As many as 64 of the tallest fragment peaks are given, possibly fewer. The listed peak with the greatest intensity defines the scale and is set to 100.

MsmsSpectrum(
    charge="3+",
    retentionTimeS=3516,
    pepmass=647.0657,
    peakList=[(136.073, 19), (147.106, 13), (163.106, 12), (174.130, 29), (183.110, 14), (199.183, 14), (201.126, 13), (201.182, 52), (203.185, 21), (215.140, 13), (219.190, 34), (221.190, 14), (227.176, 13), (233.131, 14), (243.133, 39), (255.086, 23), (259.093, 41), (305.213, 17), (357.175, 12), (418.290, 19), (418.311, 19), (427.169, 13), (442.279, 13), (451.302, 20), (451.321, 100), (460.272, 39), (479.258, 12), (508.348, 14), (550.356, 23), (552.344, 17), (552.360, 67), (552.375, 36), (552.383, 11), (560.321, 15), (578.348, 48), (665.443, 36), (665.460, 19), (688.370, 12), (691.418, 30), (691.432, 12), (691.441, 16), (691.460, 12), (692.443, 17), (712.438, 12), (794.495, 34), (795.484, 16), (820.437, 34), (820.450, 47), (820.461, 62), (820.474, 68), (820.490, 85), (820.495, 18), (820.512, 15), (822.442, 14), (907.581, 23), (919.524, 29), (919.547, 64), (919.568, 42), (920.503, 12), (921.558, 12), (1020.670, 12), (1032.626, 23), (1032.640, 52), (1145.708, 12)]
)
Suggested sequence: (itraq8)-SSVLEVLLEITK(itraq8)
Estimated probability: 0.99
Molecular formula: C74[13C]14H155N19[15N]2O26 | Calculated monoisotopic mass: 1938.1863 Da | Mass error: -5.7 ppm | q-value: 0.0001 | Precursor neutral mass: 1938.175 Da
Fragment matches: 305.21 intact tag | 451.32 y1+ | 550.36 a3+ | 552.36 y2+ | 578.35 b3+ | 665.44 y3+ | 691.43 b4+ | 794.50 y4+ | 820.47 b5+ | 907.58 y5+ | 919.55 b6+ | 1020.67 y6+ | 1032.63 b7+ | 1145.71 b8+

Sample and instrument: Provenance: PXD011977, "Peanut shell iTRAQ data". Sample organism: Arachis hypogaea. Sample details: run type: fraction series; material: shell; extract: high-pH reversed-phase peptide fraction; itraq channels: mixed treatment conditions. Protein digestion was performed with trypsin. The spectra were recorded on TripleTOF 5600.